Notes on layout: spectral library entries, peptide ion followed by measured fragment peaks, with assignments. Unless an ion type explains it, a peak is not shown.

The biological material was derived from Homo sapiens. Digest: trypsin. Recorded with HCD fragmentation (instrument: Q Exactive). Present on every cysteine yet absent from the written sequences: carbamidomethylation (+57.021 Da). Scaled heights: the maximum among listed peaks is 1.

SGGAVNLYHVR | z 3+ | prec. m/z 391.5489
86.098 : 1.000 [immonium L/I];
87.056 : 0.096 [immonium N];
110.073 : 0.342 [immonium H];
117.067 : 0.387 [a2];
136.077 : 0.844 [immonium Y];
145.063 : 0.385 [b2];
175.121 : 0.441 [y1];
186.091 : 0.152 [int(GGA)];
202.086 : 0.159 [b3];
228.137 : 0.109 [int(GAV)];
274.192 : 0.145 [y2];
401.228 : 0.157 [y6 2+];
411.251 : 0.316 [y3];
450.766 : 0.103 [y7 2+];
574.318 : 0.434 [y4];
687.401 : 0.224 [y5];
801.450 : 0.473 [y6]
ID confidence: very strong, 99%

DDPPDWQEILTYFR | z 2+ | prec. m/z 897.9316
136.077 : 0.070 [immonium Y];
159.095 : 0.055 [immonium W];
175.121 : 0.142 [y1];
322.195 : 0.042 [y2];
328.122 : 0.040 [b3];
485.255 : 0.072 [y3];
586.302 : 0.098 [y4];
699.393 : 0.133 [y5];
726.284 : 0.044 [b6];
734.386 : 0.085 [y11 2+];
773.896 : 0.048 [y12-H2O 2+];
774.401 : 0.057 [y12-NH3 2+];
782.911 : 1.000 [y12 2+];
812.473 : 0.114 [y6];
941.521 : 0.170 [y7];
1069.573 : 0.170 [y8];
1370.693 : 0.098 [y10];
1467.754 : 0.250 [y11]
ID confidence: very strong, 99%

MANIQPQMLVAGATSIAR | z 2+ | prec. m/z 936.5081
175.121 : 0.054 [y1];
186.090 : 0.027 [int(AN)];
200.142 : 0.070 [int(NI-CO)];
203.087 : 0.045 [b2];
226.121 : 0.034 [int(QP)];
228.136 : 0.069 [int(NI)];
299.174 : 0.034 [int(ANI)];
317.131 : 0.318 [b3];
427.234 : 0.025 [int(ANIQ)];
430.217 : 0.123 [b4];
541.251 : 0.076 [b5-NH3];
547.318 : 0.025 [y5];
558.272 : 0.047 [b5];
657.865 : 0.028 [y13 2+];
658.347 : 0.037 [y7-NH3];
675.386 : 0.078 [y7];
712.890 : 0.044 [y14-H2O 2+];
746.418 : 0.114 [y8];
845.483 : 0.080 [y9];
927.495 : 0.060 [parent-H2O 2+];
958.584 : 0.078 [y10];
1089.612 : 0.064 [y11];
1217.655 : 0.034 [y12];
1314.714 : 1.000 [y13];
1425.755 : 0.050 [y14-NH3];
1442.773 : 0.143 [y14]
ID confidence: very strong, 99%

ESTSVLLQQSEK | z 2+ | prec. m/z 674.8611
101.072 : 0.131 [immonium Q];
102.056 : 0.129 [a1];
129.104 : 1.000 [y1-H2O];
130.087 : 0.163 [y1-NH3];
147.114 : 0.355 [y1];
199.073 : 0.099 [b2-H2O];
387.161 : 0.080 [b4-H2O];
619.307 : 0.141 [y5];
732.395 : 0.276 [y6];
827.481 : 0.218 [y7-H2O];
828.461 : 0.278 [y7-NH3];
845.480 : 0.387 [y7];
944.541 : 0.098 [y8];
1031.574 : 0.087 [y9]
ID confidence: very strong, 99%

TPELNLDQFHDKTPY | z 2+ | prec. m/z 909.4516
171.114 : 0.141 [a2];
199.110 : 0.219 [b2];
227.105 : 0.081 [int(PE)];
279.137 : 1.000 [y2];
310.142 : 0.052 [b3-H2O];
328.153 : 0.246 [b3];
380.186 : 0.165 [y3];
413.242 : 0.050 [a4];
441.240 : 0.110 [b4];
508.276 : 0.050 [y4];
555.284 : 0.095 [b5];
623.311 : 0.048 [y5];
668.368 : 0.057 [b6];
719.862 : 0.147 [b12 2+];
760.374 : 0.056 [y6];
761.388 : 0.092 [b13-H2O 2+];
761.870 : 0.074 [b13-NH3 2+];
770.388 : 0.245 [b13 2+];
783.391 : 0.076 [b7];
801.382 : 0.095 [y13-H2O 2+];
810.386 : 0.047 [y13 2+];
858.928 : 0.054 [y14 2+];
900.441 : 0.107 [parent-H2O 2+];
1035.519 : 0.105 [y8];
1150.547 : 0.099 [y9];
1195.588 : 0.063 [b10];
1263.622 : 0.061 [y10];
1310.612 : 0.072 [b11];
1377.660 : 0.116 [y11];
1438.686 : 0.129 [b12];
1490.725 : 0.060 [y12];
1521.728 : 0.054 [b13-H2O];
1539.735 : 0.140 [b13]
ID confidence: very strong, 99%